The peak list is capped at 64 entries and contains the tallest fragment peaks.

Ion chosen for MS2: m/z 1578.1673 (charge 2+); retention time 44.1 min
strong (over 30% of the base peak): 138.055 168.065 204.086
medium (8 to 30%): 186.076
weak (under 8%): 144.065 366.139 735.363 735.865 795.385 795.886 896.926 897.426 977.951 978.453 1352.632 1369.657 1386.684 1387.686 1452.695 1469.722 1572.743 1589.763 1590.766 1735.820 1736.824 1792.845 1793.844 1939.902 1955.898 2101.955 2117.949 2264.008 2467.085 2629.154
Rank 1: no confident match

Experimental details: The biological source of the sample is Drosophila melanogaster. The protein sample was treated with trypsin for digestion. Instrument: Orbitrap Fusion, HCD.